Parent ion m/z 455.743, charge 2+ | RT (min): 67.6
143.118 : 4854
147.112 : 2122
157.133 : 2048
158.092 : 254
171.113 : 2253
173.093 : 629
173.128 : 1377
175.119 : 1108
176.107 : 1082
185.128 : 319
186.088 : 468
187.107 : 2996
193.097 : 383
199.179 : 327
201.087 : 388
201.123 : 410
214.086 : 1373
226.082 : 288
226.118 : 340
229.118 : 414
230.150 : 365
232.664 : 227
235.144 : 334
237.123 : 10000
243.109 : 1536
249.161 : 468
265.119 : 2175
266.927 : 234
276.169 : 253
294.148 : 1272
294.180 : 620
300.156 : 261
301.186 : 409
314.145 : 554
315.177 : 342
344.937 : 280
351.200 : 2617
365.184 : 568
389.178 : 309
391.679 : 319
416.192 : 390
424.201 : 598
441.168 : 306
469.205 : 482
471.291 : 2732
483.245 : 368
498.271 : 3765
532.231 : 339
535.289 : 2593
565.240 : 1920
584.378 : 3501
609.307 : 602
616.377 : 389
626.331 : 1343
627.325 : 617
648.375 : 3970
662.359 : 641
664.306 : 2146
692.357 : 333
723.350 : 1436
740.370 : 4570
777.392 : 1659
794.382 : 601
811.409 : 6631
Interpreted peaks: {"143.118": "a2", "147.112": "y1", "171.113": "b2", "276.169": "y2-H2O", "294.180": "y2", "314.145": "ANQ internal", "351.200": "y3", "498.271": "y4", "609.307": "y5-NH3", "626.331": "y5", "723.350": "y6-NH3", "740.370": "y6", "794.382": "y7-NH3", "811.409": "y7"}
Possible peptides:
* VANQFGFK, probability 0.99
Theoretical neutral mass: 909.4709 Da | Bonds covered: 7 of 7

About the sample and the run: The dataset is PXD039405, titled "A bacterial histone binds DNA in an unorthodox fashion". The digesting enzyme was trypsin. Tandem mass spectra were obtained by HCD.